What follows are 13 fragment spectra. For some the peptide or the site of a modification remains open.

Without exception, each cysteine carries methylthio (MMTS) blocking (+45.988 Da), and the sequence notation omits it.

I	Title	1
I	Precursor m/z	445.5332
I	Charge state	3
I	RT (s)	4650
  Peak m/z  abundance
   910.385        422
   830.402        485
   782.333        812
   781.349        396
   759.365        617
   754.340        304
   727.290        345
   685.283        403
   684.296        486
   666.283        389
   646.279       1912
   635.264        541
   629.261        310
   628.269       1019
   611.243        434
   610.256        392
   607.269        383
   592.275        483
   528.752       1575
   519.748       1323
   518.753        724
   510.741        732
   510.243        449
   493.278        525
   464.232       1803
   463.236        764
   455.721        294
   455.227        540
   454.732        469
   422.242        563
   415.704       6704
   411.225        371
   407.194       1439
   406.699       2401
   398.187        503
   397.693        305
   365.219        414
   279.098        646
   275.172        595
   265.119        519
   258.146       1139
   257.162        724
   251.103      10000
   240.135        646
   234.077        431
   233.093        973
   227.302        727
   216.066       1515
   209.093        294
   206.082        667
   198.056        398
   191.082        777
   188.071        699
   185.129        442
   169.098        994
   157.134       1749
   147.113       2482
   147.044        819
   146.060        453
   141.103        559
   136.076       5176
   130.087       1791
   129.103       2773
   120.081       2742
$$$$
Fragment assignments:
| m/z | ion |
|---|---|
| 147.113 | y1 |
| 275.172 | y2 |
| 422.242 | y3 |
| 493.278 | y4 |
| 646.279 | y5 |
| 759.365 | y6 |
| 830.402 | y7 |
| 415.704 | y7^2 |
| 464.232 | y8^2 |
| 528.752 | y9^2 |
| 279.098 | b2 |
| 129.103 | y1-18 |
| 130.087 | y1-17 |
| 257.162 | y2-18 |
| 258.146 | y2-17 |
| 628.269 | y5-18 |
| 406.699 | y7-18^2 |
| 407.194 | y7-17^2 |
| 455.227 | y8-18^2 |
| 455.721 | y8-17^2 |
| 519.748 | y9-18^2 |
| 251.103 | a2 |
| 141.103 | internal PA-28 |
| 157.134 | internal AI-28 |
| 169.098 | internal PA |
| 185.129 | internal AI |
| 411.225 | internal EPAI |
| 120.081 | Imm-F |
| 136.076 | Imm-Y |
Candidate peptides:
1) DYEPAIEAFQK and an aluminium ion in place of three protons (+23.958 Da), position not fixed by the fragments 90%

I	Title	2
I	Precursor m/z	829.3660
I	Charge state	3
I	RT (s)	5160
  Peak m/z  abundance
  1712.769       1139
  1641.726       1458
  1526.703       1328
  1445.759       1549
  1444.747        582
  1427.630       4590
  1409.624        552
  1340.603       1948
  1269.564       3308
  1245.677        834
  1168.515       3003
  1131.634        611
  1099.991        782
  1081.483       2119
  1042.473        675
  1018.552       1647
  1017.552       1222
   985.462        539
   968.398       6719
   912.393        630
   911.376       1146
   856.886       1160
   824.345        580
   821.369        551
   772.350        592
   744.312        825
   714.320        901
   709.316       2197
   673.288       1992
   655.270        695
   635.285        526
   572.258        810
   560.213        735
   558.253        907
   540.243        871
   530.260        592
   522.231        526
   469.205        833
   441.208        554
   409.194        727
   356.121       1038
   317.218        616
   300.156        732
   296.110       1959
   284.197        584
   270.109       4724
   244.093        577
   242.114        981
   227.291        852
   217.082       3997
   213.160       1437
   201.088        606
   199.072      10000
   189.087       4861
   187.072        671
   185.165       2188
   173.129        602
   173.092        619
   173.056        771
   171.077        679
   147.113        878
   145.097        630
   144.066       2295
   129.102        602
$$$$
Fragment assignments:
| m/z | ion |
|---|---|
| 147.113 | y1 |
| 296.110 | y2 |
| 409.194 | y3 |
| 572.258 | y4 |
| 709.316 | y5 |
| 824.345 | y6 |
| 911.376 | y7 |
| 968.398 | y8 |
| 1081.483 | y9 |
| 1168.515 | y10 |
| 1269.564 | y11 |
| 635.285 | y11^2 |
| 1340.603 | y12 |
| 1427.630 | y13 |
| 714.320 | y13^2 |
| 1526.703 | y14 |
| 1641.726 | y15 |
| 821.369 | y15^2 |
| 1712.769 | y16 |
| 856.886 | y16^2 |
| 985.462 | y19^2 |
| 1042.473 | y21^2 |
| 1099.991 | y22^2 |
| 217.082 | b2 |
| 129.102 | y1-18 |
| 1409.624 | y13-18 |
| 199.072 | b2-18 |
| 270.109 | b3-18 |
| 189.087 | a2 |
| 145.097 | internal TA-28 |
| 173.056 | internal N[Deamidated]G |
| 173.092 | internal TA |
| 187.072 | internal AN[Deamidated] |
| 244.093 | internal AN[Deamidated]G |
| 300.156 | internal LAD |
Candidate peptides:
1) DTAN[Deamidated]GGGSLADVSATSIGSDHYICK 90%
Calculated mass: 2485.0737 Da; Matched intensity: 71%; Backbone bonds with an ion: 20 of 24

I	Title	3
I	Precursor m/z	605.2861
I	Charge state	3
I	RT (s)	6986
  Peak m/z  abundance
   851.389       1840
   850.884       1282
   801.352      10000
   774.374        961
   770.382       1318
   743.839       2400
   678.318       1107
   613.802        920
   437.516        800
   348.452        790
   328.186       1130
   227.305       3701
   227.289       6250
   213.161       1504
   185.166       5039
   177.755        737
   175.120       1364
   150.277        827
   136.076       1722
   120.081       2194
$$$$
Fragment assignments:
| m/z | ion |
|---|---|
| 175.120 | y1 |
| 770.382 | y6 |
| 678.318 | y11^2 |
| 743.839 | y12^2 |
| 801.352 | y13^2 |
| 850.884 | y14^2 |
| 213.161 | b2 |
| 328.186 | b3 |
| 185.166 | a2 |
| 120.081 | Imm-F |
| 136.076 | Imm-Y |
| 851.389 | y14^2 iso1 |
Candidate peptides:
1) LVDMESAYLTAEFFR, carrying a sodium ion in place of a proton (+21.982 Da) at an undetermined site 40%
2) none of these 60%

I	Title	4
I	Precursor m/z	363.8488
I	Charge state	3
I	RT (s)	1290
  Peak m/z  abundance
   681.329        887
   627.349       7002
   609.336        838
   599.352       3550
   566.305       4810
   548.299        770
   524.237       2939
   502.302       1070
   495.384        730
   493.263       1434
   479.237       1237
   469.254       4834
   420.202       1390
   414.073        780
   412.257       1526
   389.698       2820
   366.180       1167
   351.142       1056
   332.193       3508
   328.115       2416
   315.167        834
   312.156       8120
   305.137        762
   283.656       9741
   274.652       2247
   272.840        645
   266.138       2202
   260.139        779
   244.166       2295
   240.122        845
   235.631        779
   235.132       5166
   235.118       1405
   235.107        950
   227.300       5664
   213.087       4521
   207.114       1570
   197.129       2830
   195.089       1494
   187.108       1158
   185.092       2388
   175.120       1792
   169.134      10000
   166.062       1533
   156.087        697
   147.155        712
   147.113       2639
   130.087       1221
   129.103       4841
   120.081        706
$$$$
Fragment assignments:
| m/z | ion |
|---|---|
| 147.113 | y1 |
| 332.193 | y3 |
| 469.254 | y4 |
| 235.132 | y4^2 |
| 566.305 | y5 |
| 283.656 | y5^2 |
| 681.329 | y6 |
| 389.698 | y7^2 |
| 197.129 | b2 |
| 312.156 | b3 |
| 524.237 | b5 |
| 129.103 | y1-18 |
| 130.087 | y1-17 |
| 315.167 | y3-17 |
| 169.134 | a2 |
| 185.092 | internal DP-28 |
| 195.089 | internal HG |
| 213.087 | internal DP |
| 235.118 | internal PH |
| 328.115 | internal DPD |
| 420.202 | internal PHGQ |
| 235.631 | y4^2 iso1 |
Candidate peptides:
1) PVDPDPHGQK 99%
Calculated mass: 1088.5251 Da; Matched intensity: 64%; Backbone bonds with an ion: 7 of 9; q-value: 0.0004

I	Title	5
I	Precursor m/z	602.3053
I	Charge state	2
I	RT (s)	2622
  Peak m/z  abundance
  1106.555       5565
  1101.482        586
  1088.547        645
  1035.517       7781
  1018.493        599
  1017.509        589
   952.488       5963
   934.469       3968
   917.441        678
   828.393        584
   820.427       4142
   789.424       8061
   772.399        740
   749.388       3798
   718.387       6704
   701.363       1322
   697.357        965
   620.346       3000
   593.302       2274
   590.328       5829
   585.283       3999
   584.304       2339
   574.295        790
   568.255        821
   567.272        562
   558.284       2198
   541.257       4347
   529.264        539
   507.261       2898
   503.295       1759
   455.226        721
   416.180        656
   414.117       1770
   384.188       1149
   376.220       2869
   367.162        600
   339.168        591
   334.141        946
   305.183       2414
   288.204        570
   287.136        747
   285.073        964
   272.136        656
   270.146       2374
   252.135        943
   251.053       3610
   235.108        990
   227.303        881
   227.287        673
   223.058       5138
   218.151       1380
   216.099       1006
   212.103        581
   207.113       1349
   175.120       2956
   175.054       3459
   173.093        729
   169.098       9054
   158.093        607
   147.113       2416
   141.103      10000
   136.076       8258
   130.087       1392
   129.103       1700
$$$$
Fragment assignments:
| m/z | ion |
|---|---|
| 147.113 | y1 |
| 218.151 | y2 |
| 305.183 | y3 |
| 376.220 | y4 |
| 507.261 | y5 |
| 620.346 | y6 |
| 749.388 | y7 |
| 820.427 | y8 |
| 934.469 | y9 |
| 1035.517 | y10 |
| 1106.555 | y11 |
| 169.098 | b2 |
| 270.146 | b3 |
| 384.188 | b4 |
| 455.226 | b5 |
| 697.357 | b7 |
| 828.393 | b8 |
| 129.103 | y1-18 |
| 130.087 | y1-17 |
| 917.441 | y9-17 |
| 1017.509 | y10-18 |
| 1018.493 | y10-17 |
| 1088.547 | y11-18 |
| 252.135 | b3-18 |
| 367.162 | b4-17 |
| 141.103 | a2 |
| 593.302 | prec-18^2 |
| 173.093 | internal AT |
| 216.099 | internal TN |
| 287.136 | internal ATN |
| 416.180 | internal TNAE |
Candidate peptides:
1) PATNAELMASAK 99%
Calculated mass: 1202.5965 Da; Matched intensity: 49%; Backbone bonds with an ion: 11 of 11; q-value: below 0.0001

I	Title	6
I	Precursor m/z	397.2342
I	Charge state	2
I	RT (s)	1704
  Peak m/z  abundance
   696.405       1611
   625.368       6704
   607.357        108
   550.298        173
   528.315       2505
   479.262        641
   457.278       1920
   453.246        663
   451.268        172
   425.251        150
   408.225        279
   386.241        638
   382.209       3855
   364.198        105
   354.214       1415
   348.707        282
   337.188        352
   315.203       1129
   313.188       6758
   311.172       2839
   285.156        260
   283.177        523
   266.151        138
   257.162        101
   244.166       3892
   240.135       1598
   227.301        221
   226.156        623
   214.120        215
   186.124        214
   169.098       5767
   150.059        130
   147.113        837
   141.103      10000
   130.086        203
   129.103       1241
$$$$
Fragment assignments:
| m/z | ion |
|---|---|
| 147.113 | y1 |
| 244.166 | y2 |
| 315.203 | y3 |
| 386.241 | y4 |
| 625.368 | y6 |
| 313.188 | y6^2 |
| 169.098 | b2 |
| 408.225 | b4 |
| 479.262 | b5 |
| 240.135 | b5^2 |
| 550.298 | b6 |
| 129.103 | y1-18 |
| 130.086 | y1-17 |
| 226.156 | y2-18 |
| 607.357 | y6-18 |
| 141.103 | a2 |
| 451.268 | a5 |
| 311.172 | internal KE[Dehydrated]A |
| 337.188 | internal PKE[Dehydrated] |
| 382.209 | internal KE[Dehydrated]AA |
Candidate peptides:
1) APKE[Dehydrated]AAPK 75%
2) PAKE[Dehydrated]AAPK 15%
Two adjacent residues could be the other way round.

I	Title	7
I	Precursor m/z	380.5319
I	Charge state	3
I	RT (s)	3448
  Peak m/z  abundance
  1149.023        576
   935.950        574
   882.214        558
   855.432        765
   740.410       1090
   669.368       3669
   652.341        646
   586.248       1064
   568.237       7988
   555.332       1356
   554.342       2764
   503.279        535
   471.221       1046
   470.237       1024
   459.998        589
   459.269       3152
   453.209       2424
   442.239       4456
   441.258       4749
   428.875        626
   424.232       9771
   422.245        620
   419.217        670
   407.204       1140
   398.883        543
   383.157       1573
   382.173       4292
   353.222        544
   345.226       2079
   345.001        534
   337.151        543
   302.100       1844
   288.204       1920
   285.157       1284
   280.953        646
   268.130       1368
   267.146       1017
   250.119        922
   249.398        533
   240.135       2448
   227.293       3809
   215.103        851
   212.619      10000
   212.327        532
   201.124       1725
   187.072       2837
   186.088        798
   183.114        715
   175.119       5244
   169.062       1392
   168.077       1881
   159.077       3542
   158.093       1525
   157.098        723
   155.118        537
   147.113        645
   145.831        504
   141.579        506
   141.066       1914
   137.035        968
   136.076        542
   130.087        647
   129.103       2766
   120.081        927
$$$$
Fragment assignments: none
Candidate peptides: none found

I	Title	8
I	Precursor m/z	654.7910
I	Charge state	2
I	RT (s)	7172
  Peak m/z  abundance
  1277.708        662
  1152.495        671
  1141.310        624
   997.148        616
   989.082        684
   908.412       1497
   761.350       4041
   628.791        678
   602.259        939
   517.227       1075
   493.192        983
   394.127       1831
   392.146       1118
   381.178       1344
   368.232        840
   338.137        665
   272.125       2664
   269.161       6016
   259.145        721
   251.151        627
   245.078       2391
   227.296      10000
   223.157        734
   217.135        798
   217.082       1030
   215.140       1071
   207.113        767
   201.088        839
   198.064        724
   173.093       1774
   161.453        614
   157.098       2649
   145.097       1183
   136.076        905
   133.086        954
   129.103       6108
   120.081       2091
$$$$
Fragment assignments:
| m/z | ion |
|---|---|
| 269.161 | y2 |
| 368.232 | y3 |
| 517.227 | y4 |
| 761.350 | y6 |
| 381.178 | y6^2 |
| 908.412 | y7 |
| 1152.495 | y9 |
| 157.098 | b2 |
| 272.125 | b3 |
| 251.151 | y2-18 |
| 129.103 | a2 |
| 217.082 | internal DE-28 |
| 245.078 | internal DE |
| 392.146 | internal DEF |
| 394.127 | internal PFC |
| 493.192 | internal PFCV |
| 120.081 | Imm-F |
Candidate peptides:
1) GVDEFPFCVHL 99%
Calculated mass: 1307.5679 Da; Matched intensity: 59%; Backbone bonds with an ion: 7 of 10; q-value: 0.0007

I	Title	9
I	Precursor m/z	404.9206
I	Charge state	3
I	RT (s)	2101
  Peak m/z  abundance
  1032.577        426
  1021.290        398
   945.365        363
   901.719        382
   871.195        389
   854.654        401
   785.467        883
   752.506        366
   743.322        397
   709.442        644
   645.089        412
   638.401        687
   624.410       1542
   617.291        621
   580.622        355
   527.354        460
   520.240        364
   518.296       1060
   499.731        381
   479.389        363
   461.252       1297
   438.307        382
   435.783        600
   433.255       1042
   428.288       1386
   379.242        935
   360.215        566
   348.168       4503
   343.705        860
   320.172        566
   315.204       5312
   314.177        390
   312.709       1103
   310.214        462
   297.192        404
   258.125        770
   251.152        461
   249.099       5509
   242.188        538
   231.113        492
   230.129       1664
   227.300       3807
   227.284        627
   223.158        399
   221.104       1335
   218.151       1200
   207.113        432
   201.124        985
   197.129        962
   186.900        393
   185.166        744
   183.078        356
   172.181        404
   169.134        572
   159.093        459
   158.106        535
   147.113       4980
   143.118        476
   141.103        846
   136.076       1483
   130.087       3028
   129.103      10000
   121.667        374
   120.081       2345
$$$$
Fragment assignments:
| m/z | ion |
|---|---|
| 147.113 | y1 |
| 218.151 | y2 |
| 315.204 | y3 |
| 158.106 | y3^2 |
| 428.288 | y4 |
| 527.354 | y5 |
| 624.410 | y6 |
| 312.709 | y6^2 |
| 752.506 | y7 |
| 249.099 | b2 |
| 348.168 | b3 |
| 461.252 | b4 |
| 343.705 | b6^2 |
| 785.467 | b7 |
| 129.103 | y1-18 |
| 130.087 | y1-17 |
| 201.124 | y2-17 |
| 297.192 | y3-18 |
| 221.104 | a2 |
| 320.172 | a3 |
| 433.255 | a4 |
| 169.134 | internal PV-28 |
| 197.129 | internal PV |
| 242.188 | internal IK |
| 310.214 | internal PVI |
| 438.307 | internal VIKP |
Candidate peptides:
1) [Glu->pyro-Glu]-EHVIKPVIPAK 70%
2) none of these 30%

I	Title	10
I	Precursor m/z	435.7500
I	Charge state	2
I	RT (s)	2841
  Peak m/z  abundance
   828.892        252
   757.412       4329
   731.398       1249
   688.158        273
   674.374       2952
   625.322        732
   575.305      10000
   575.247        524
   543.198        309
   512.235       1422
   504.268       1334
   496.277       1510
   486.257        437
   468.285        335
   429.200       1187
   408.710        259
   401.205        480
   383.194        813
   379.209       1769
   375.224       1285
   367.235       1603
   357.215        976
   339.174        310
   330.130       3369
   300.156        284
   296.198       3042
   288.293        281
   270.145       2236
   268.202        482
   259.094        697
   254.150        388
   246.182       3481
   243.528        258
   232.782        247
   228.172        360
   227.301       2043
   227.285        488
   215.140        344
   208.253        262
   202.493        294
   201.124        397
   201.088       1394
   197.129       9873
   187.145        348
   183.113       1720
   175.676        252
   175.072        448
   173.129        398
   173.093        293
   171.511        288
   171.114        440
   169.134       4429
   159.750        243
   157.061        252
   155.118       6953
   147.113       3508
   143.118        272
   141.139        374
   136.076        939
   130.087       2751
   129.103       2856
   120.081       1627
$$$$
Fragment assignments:
| m/z | ion |
|---|---|
| 147.113 | y1 |
| 246.182 | y2 |
| 375.224 | y3 |
| 504.268 | y4 |
| 575.305 | y5 |
| 674.374 | y6 |
| 731.398 | y7 |
| 197.129 | b2 |
| 296.198 | b3 |
| 367.235 | b4 |
| 496.277 | b5 |
| 625.322 | b6 |
| 129.103 | y1-18 |
| 130.087 | y1-17 |
| 228.172 | y2-18 |
| 357.215 | y3-18 |
| 486.257 | y4-18 |
| 169.134 | a2 |
| 268.202 | a3 |
| 468.285 | a5 |
| 143.118 | internal VA-28 |
| 171.114 | internal VA |
| 173.093 | internal AE-28 |
| 201.088 | internal AE |
| 259.094 | internal EE |
| 300.156 | internal VAE |
| 330.130 | internal AEE |
| 429.200 | internal VAEE |
Candidate peptides:
1) [Delta:H(2)C(2)]-LGVAEEVK 85%
2) none of these 15%
Calculated mass: 869.4858 Da; Matched intensity: 66%; Backbone bonds with an ion: 7 of 7; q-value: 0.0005

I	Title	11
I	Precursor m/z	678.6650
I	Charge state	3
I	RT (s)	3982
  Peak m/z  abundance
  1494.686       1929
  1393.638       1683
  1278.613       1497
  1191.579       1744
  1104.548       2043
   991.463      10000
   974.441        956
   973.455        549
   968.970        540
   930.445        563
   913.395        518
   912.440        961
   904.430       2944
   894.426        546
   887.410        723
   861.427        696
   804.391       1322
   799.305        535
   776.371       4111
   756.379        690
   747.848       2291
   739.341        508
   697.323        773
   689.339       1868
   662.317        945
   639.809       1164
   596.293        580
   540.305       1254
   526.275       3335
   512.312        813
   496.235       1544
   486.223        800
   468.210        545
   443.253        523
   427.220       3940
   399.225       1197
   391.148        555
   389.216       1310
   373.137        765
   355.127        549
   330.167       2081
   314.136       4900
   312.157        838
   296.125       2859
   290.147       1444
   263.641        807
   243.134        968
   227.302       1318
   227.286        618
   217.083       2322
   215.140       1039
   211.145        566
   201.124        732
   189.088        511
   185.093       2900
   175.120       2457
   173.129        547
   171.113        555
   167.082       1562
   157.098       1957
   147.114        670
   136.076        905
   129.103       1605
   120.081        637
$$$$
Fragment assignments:
| m/z | ion |
|---|---|
| 175.120 | y1 |
| 290.147 | y2 |
| 389.216 | y3 |
| 526.275 | y4 |
| 263.641 | y4^2 |
| 689.339 | y5 |
| 776.371 | y6 |
| 904.430 | y7 |
| 991.463 | y8 |
| 496.235 | y8^2 |
| 1104.548 | y9 |
| 1191.579 | y10 |
| 596.293 | y10^2 |
| 1278.613 | y11 |
| 639.809 | y11^2 |
| 1393.638 | y12 |
| 697.323 | y12^2 |
| 1494.686 | y13 |
| 747.848 | y13^2 |
| 804.391 | y14^2 |
| 968.970 | y17^2 |
| 185.093 | b2 |
| 314.136 | b3 |
| 427.220 | b4 |
| 540.305 | b5 |
| 756.379 | b7 |
| 930.445 | b9 |
| 887.410 | y7-17 |
| 973.455 | y8-18 |
| 974.441 | y8-17 |
| 739.341 | y13-17^2 |
| 167.082 | b2-18 |
| 296.125 | b3-18 |
| 912.440 | b9-18 |
| 157.098 | a2 |
| 399.225 | a4 |
| 512.312 | a5 |
| 173.129 | internal SI-28 |
| 189.088 | internal SE-28 |
| 201.124 | internal SI |
| 215.140 | internal LT |
| 217.083 | internal SE |
| 243.134 | internal EL |
| 312.157 | internal SEL-18 |
| 330.167 | internal SEL |
| 391.148 | internal TDSS |
| 443.253 | internal SELL |
| 136.076 | Imm-Y |
Candidate peptides:
1) PSELLTDSSISQSYHVDR 99%
Calculated mass: 2032.9702 Da; Matched intensity: 87%; Backbone bonds with an ion: 17 of 17; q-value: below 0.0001

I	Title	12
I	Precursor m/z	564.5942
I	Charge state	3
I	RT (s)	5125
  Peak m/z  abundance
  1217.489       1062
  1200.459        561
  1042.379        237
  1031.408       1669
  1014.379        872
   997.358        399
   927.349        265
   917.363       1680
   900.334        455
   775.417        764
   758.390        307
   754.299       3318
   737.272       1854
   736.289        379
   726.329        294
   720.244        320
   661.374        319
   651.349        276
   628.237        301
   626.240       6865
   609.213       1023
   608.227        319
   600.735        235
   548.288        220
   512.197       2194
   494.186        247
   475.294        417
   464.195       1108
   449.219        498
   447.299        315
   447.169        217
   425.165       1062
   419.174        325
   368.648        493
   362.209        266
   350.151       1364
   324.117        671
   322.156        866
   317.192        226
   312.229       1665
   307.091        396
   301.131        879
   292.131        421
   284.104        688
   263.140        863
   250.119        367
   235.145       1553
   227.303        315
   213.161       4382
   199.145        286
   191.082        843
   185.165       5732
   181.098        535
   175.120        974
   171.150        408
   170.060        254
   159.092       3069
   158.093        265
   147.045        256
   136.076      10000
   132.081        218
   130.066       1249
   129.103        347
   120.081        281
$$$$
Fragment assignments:
| m/z | ion |
|---|---|
| 175.120 | y1 |
| 324.117 | y2 |
| 425.165 | y3 |
| 512.197 | y4 |
| 626.240 | y5 |
| 754.299 | y6 |
| 917.363 | y7 |
| 1031.408 | y8 |
| 1217.489 | y9 |
| 213.161 | b2 |
| 312.229 | b3 |
| 475.294 | b4 |
| 661.374 | b5 |
| 775.417 | b6 |
| 158.093 | y1-17 |
| 307.091 | y2-17 |
| 494.186 | y4-18 |
| 608.227 | y5-18 |
| 609.213 | y5-17 |
| 736.289 | y6-18 |
| 737.272 | y6-17 |
| 368.648 | y6-18^2 |
| 900.334 | y7-17 |
| 1014.379 | y8-17 |
| 1200.459 | y9-17 |
| 600.735 | y9-17^2 |
| 758.390 | b6-17 |
| 185.165 | a2 |
| 447.299 | a4 |
| 171.150 | internal VV-28 |
| 199.145 | internal VV |
| 235.145 | internal VY-28 |
| 263.140 | internal VY |
| 292.131 | internal YQ |
| 301.131 | internal WN |
| 322.156 | internal YW-28 |
| 350.151 | internal YW |
| 362.209 | internal VVY |
| 449.219 | internal VYW |
| 464.195 | internal YWN |
| 548.288 | internal VVYW |
| 136.076 | Imm-Y |
| 159.092 | Imm-W |
Candidate peptides:
1) IVVYWNYQNSTCR 99%
Calculated mass: 1690.7596 Da; Matched intensity: 88%; Backbone bonds with an ion: 11 of 12; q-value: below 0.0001; From protein: Protease 1 (P15636)

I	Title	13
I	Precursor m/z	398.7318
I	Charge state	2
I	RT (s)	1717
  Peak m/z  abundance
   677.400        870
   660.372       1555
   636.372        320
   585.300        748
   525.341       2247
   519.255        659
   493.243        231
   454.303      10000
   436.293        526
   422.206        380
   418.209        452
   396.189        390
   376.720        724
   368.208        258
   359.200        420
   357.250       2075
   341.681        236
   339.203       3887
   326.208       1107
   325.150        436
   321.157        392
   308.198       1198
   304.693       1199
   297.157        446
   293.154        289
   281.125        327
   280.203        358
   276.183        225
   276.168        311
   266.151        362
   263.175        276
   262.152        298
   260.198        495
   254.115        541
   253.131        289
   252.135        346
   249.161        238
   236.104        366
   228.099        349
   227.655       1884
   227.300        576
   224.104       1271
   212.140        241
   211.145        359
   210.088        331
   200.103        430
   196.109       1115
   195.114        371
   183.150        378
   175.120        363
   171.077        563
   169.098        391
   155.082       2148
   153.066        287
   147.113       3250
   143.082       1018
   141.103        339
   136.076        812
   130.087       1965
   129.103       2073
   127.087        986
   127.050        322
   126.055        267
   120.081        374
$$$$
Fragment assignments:
| m/z | ion |
|---|---|
| 147.113 | y1 |
| 260.198 | y2 |
| 357.250 | y3 |
| 454.303 | y4 |
| 227.655 | y4^2 |
| 525.341 | y5 |
| 263.175 | y5^2 |
| 171.077 | b2 |
| 129.103 | y1-18 |
| 130.087 | y1-17 |
| 436.293 | y4-18 |
| 304.693 | y6-18^2 |
| 677.400 | y7-18 |
| 339.203 | y7-18^2 |
| 153.066 | b2-18 |
| 254.115 | b3-18 |
| 325.150 | b4-18 |
| 422.206 | b5-18 |
| 519.255 | b6-18 |
| 143.082 | a2 |
| 141.103 | internal AP-28 |
| 169.098 | internal AP |
| 183.150 | internal PL-28 |
| 195.114 | internal PP |
| 211.145 | internal PL |
| 266.151 | internal APP |
| 308.198 | internal PPL |
Candidate peptides:
1) TS[Dehydrated]TAPPLK 55%
2) TST[Dehydrated]APPLK 30%
3) T[Dehydrated]STAPPLK 5%
Localization is not certain.

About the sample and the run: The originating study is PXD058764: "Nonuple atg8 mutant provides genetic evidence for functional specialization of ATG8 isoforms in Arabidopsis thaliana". The specimen is from Arabidopsis thaliana. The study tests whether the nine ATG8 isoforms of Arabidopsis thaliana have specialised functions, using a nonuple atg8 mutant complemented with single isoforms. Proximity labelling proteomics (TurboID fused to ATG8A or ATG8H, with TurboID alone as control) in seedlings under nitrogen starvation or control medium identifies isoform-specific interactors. Seedlings in ½ MS or nitrogen-free ½ MS overnight, 50 µM biotin 1 h; streptavidin pull-down, on-bead trypsin digestion; nanoLC C18 120 min gradient, Orbitrap Exploris 480 DDA with FAIMS (CV −45/−60/−75 V). Sample details: strain: Col-0; material: seedlings, 7-day-old; extract: streptavidin pull-down of biotinylated proteins, on-bead trypsin digest. Protease for the digest: trypsin. Instrument: Orbitrap Exploris 480; fragmentation: HCD.